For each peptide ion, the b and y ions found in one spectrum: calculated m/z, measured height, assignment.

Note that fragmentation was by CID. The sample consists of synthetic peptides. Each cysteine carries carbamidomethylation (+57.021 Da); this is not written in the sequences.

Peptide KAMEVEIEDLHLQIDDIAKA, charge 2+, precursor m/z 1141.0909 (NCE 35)
```
m/z: 402.27 Int.: 60 (y4)
m/z: 460.22 Int.: 30 (b4)
m/z: 517.30 Int.: 120 (y5)
m/z: 559.29 Int.: 110 (b5)
m/z: 632.33 Int.: 90 (y6)
m/z: 648.32 Int.: 20 (b11++)
m/z: 676.36 Int.: 10 (y12++)
m/z: 688.33 Int.: 90 (b6)
m/z: 704.86 Int.: 20 (b12++)
m/z: 745.41 Int.: 120 (y7)
m/z: 768.89 Int.: 40 (b13++)
m/z: 797.43 Int.: 20 (y14++)
m/z: 801.42 Int.: 190 (b7)
m/z: 825.43 Int.: 80 (b14++)
m/z: 873.47 Int.: 200 (y8)
m/z: 882.95 Int.: 60 (b15++)
m/z: 911.48 Int.: 60 (y16++)
m/z: 930.46 Int.: 200 (b8)
m/z: 940.46 Int.: 330 (b16++)
m/z: 976.00 Int.: 170 (y17++)
m/z: 986.55 Int.: 260 (y9)
m/z: 997.00 Int.: 420 (b17++)
m/z: 1032.52 Int.: 790 (b18++)
m/z: 1041.52 Int.: 150 (y18++)
m/z: 1045.49 Int.: 480 (b9)
m/z: 1077.04 Int.: 170 (y19++)
m/z: 1096.57 Int.: 1000 (b19++)
m/z: 1123.61 Int.: 620 (y10)
```

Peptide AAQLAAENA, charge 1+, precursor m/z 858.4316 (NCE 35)
```
m/z: 384.22 Int.: 40 (b4)
m/z: 455.26 Int.: 230 (b5)
m/z: 475.21 Int.: 60 (y5)
m/z: 526.30 Int.: 320 (b6)
m/z: 588.30 Int.: 80 (y6)
m/z: 655.34 Int.: 850 (b7)
m/z: 716.36 Int.: 70 (y7)
m/z: 769.38 Int.: 1000 (b8)
```

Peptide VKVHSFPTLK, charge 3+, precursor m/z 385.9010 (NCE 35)
```
m/z: 130.60 Int.: 222 (y2++)
m/z: 147.11 Int.: 222 (y1)
m/z: 228.17 Int.: 148 (b2)
m/z: 229.65 Int.: 148 (y4++)
m/z: 232.65 Int.: 111 (b4++)
m/z: 260.20 Int.: 74 (y2)
m/z: 276.17 Int.: 111 (b5++)
m/z: 303.19 Int.: 74 (y5++)
m/z: 327.24 Int.: 148 (b3)
m/z: 346.70 Int.: 74 (y6++)
m/z: 349.70 Int.: 556 (b6++)
m/z: 361.24 Int.: 74 (y3)
m/z: 415.23 Int.: 148 (y7++)
m/z: 448.75 Int.: 111 (b8++)
m/z: 458.30 Int.: 889 (y4)
m/z: 464.30 Int.: 1000 (b4)
m/z: 505.30 Int.: 222 (b9++)
m/z: 528.81 Int.: 667 (y9++)
m/z: 551.33 Int.: 74 (b5)
m/z: 605.37 Int.: 111 (y5)
m/z: 692.40 Int.: 185 (y6)
```

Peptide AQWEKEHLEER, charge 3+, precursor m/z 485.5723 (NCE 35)
```
m/z: 175.12 Int.: 10 (y1)
m/z: 200.10 Int.: 70 (b2)
m/z: 304.16 Int.: 50 (y2)
m/z: 342.18 Int.: 20 (y5++)
m/z: 386.18 Int.: 10 (b3)
m/z: 433.20 Int.: 50 (y3)
m/z: 455.21 Int.: 30 (b7++)
m/z: 470.75 Int.: 90 (y7++)
m/z: 511.76 Int.: 20 (b8++)
m/z: 535.27 Int.: 80 (y8++)
m/z: 546.29 Int.: 60 (y4)
m/z: 576.28 Int.: 20 (b9++)
m/z: 628.31 Int.: 1000 (y9++)
m/z: 640.80 Int.: 10 (b10++)
m/z: 683.35 Int.: 30 (y5)
m/z: 812.39 Int.: 20 (y6)
```

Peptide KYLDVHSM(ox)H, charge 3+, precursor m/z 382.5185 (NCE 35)
```
m/z: 156.08 Int.: 30 (y1)
m/z: 264.11 Int.: 50 (y4++)
m/z: 313.64 Int.: 1000 (y5++)
m/z: 371.15 Int.: 90 (y6++)
m/z: 390.14 Int.: 40 (y3)
m/z: 427.69 Int.: 40 (y7++)
m/z: 495.74 Int.: 30 (b8++)
m/z: 509.23 Int.: 200 (y8++)
m/z: 520.28 Int.: 330 (b4)
m/z: 619.34 Int.: 10 (b5)
```

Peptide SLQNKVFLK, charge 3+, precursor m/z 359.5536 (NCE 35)
```
m/z: 147.11 Int.: 261 (y1)
m/z: 201.12 Int.: 261 (b2)
m/z: 260.20 Int.: 130 (y2)
m/z: 335.70 Int.: 261 (b6++)
m/z: 374.74 Int.: 130 (y6++)
m/z: 407.27 Int.: 217 (y3)
m/z: 438.77 Int.: 1000 (y7++)
m/z: 465.77 Int.: 87 (b8++)
m/z: 495.31 Int.: 130 (y8++)
m/z: 506.33 Int.: 130 (y4)
m/z: 571.32 Int.: 43 (b5)
```

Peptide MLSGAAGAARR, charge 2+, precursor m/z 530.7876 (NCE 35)
```
m/z: 175.12 Int.: 463 (y1)
m/z: 245.13 Int.: 284 (b2)
m/z: 265.66 Int.: 60 (y5++)
m/z: 301.18 Int.: 104 (y6++)
m/z: 331.22 Int.: 30 (y2)
m/z: 332.16 Int.: 134 (b3)
m/z: 336.70 Int.: 90 (y7++)
m/z: 365.21 Int.: 269 (y8++)
m/z: 402.26 Int.: 119 (y3)
m/z: 408.73 Int.: 851 (y9++)
m/z: 443.73 Int.: 45 (b10++)
m/z: 460.22 Int.: 119 (b5)
m/z: 465.27 Int.: 284 (y10++)
m/z: 473.29 Int.: 104 (y4)
m/z: 588.28 Int.: 30 (b7)
m/z: 601.35 Int.: 343 (y6)
m/z: 659.32 Int.: 60 (b8)
m/z: 672.39 Int.: 60 (y7)
m/z: 729.41 Int.: 119 (y8)
m/z: 730.36 Int.: 75 (b9)
m/z: 816.44 Int.: 388 (y9)
m/z: 886.46 Int.: 1000 (b10)
m/z: 929.53 Int.: 45 (y10)
```

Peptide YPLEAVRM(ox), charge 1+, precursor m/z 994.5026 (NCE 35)
```
m/z: 421.22 Int.: 20 (y3)
m/z: 492.26 Int.: 190 (y4)
m/z: 503.25 Int.: 50 (b4)
m/z: 574.29 Int.: 50 (b5)
m/z: 621.30 Int.: 60 (y5)
m/z: 673.36 Int.: 100 (b6)
m/z: 734.39 Int.: 90 (y6)
m/z: 829.46 Int.: 1000 (b7)
m/z: 831.44 Int.: 110 (y7)
```

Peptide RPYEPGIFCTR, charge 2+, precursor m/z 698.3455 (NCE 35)
```
m/z: 254.16 Int.: 50 (b2)
m/z: 276.17 Int.: 20 (y2)
m/z: 407.22 Int.: 10 (b7++)
m/z: 417.22 Int.: 50 (b3)
m/z: 425.72 Int.: 20 (y7++)
m/z: 436.20 Int.: 20 (y3)
m/z: 480.75 Int.: 10 (b8++)
m/z: 546.27 Int.: 640 (b4)
m/z: 560.77 Int.: 20 (b9++)
m/z: 583.27 Int.: 50 (y4)
m/z: 611.29 Int.: 20 (b10++)
m/z: 620.29 Int.: 70 (y10++)
m/z: 643.32 Int.: 40 (b5)
m/z: 753.37 Int.: 20 (y6)
m/z: 813.43 Int.: 200 (b7)
m/z: 850.42 Int.: 1000 (y7)
m/z: 960.49 Int.: 180 (b8)
m/z: 979.47 Int.: 150 (y8)
m/z: 1120.52 Int.: 60 (b9)
m/z: 1142.53 Int.: 100 (y9)
m/z: 1221.57 Int.: 80 (b10)
m/z: 1239.58 Int.: 470 (y10)
```